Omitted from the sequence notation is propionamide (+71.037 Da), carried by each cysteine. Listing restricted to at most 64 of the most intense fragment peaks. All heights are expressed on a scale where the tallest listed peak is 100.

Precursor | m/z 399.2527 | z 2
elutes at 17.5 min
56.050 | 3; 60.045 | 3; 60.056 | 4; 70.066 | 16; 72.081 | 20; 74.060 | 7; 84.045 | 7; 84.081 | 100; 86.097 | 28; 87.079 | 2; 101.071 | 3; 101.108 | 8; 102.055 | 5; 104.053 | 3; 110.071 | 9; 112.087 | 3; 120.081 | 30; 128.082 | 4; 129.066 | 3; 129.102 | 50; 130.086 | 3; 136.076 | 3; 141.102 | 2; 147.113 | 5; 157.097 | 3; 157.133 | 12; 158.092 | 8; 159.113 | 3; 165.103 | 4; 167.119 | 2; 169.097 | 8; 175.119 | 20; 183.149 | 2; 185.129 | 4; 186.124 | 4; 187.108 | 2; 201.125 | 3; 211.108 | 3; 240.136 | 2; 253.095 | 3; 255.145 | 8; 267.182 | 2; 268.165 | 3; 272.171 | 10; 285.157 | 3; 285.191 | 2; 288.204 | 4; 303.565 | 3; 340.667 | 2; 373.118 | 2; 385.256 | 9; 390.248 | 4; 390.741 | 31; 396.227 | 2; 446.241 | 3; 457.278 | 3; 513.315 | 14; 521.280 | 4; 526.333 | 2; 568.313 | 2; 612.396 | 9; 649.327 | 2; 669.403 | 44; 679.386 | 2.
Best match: KGVQLPR (99%)
Modified residues: none
Chemical formula: C35H64N12O9
Precursor error: -1.3 ppm
Matched intensity: 72%
Protein: Phosphoenolpyruvate carboxykinase [GTP], mitochondrial (PCK2, F1MDS3)
Position in protein: 522-528
Measured neutral mass: 796.491 Da
Matched peaks: 175.12 = y(1) +R; 272.17 = y(2) +P; 385.26 = y(3) +L; 513.32 = y(4) +Q; 669.40 = y(6) +GV; 186.12 = b(2) +KG; 285.19 = b(3) +V; 526.33 = b(5) +QL; 158.09 = y(1)-NH3; 255.15 = y(2)-NH3; 169.10 = b(2)-NH3; 267.18 = b(3)-H2O; 268.17 = b(3)-NH3; 396.23 = b(4)-NH3; 101.11 = a(1); 390.25 = parent-H2O^2+; 390.74 = parent-NH3^2+; 129.10 = internal GV-CO; 157.10 = internal GV; 285.16 = internal GVQ; 70.07 = P immonium; 72.08 = V immonium; 84.05 = Q-NH3 immonium; 84.08 = K-NH3 immonium; 86.10 = L/I immonium; 101.07 = Q immonium; 112.09 = R-NH3 immonium

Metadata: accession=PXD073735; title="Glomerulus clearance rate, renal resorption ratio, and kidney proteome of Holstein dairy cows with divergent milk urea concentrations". Species sampled: Bos taurus. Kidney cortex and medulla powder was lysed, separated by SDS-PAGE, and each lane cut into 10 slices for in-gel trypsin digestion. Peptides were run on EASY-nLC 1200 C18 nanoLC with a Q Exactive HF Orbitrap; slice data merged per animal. Sample conditions: strain: German Holstein; material: kidney cortex and medulla; medium: total mixed ration, 15% crude protein. The enzyme used for digestion was trypsin. Acquisition was done on Q Exactive HF.